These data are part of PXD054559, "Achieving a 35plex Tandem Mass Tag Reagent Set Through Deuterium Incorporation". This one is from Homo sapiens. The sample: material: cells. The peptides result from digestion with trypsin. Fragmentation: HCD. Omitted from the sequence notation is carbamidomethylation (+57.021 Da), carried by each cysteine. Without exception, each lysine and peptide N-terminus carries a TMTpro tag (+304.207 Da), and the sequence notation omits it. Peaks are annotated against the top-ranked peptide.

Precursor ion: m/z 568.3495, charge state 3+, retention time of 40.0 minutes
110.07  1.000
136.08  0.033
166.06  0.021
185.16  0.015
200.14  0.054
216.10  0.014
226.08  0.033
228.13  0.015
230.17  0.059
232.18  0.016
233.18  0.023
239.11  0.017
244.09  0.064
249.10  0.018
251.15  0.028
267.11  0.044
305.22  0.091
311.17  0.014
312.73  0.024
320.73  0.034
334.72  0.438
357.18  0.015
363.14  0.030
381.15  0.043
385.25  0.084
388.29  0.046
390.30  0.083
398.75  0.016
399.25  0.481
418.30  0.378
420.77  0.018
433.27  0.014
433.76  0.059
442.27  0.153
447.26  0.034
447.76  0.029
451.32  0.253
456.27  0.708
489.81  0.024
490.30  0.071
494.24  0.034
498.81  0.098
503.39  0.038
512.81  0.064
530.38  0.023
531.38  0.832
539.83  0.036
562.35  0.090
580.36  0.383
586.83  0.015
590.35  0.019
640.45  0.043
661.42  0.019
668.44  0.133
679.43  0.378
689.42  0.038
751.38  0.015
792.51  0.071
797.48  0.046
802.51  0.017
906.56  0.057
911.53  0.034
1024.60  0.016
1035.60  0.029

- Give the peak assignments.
  m/z 451.32: y1
m/z 580.36: y2
m/z 679.43: y3
m/z 792.51: y4
m/z 906.56: y5
m/z 1035.60: y6
m/z 586.83: y7++
m/z 418.30: b1
m/z 531.38: b2
m/z 668.44: b3
m/z 334.72: b3++
m/z 797.48: b4
m/z 399.25: b4++
m/z 911.53: b5
m/z 456.27: b5++
m/z 1024.60: b6
m/z 512.81: b6++
m/z 562.35: y2-H2O
m/z 661.42: y3-H2O
m/z 447.26: b5-H2O++
m/z 447.76: b5-NH3++
m/z 390.30: a1
m/z 503.39: a2
m/z 640.45: a3
m/z 200.14: int(NI-CO)
m/z 216.10: int(EN-CO)
m/z 226.08: int(EN-H2O)
m/z 228.13: int(NI)
m/z 239.11: int(HE-CO)
m/z 244.09: int(EN)
m/z 249.10: int(HE-H2O)
m/z 251.15: int(IH)
m/z 267.11: int(HE)
m/z 357.18: int(ENI)
m/z 363.14: int(HEN-H2O)
m/z 381.15: int(HEN)
m/z 494.24: int(IHEN)
m/z 110.07: H immonium
m/z 305.22: intact tag

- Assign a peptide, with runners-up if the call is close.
  IIHENIVEK
ID confidence: high, 99%

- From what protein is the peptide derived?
  Centromere protein N (CENPN, Q96H22), residues 237 to 245.

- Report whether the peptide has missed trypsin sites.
  Count: 0.

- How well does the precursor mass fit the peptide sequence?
  By calculation the m/z is 568.3498, which means an error of -0.5 ppm.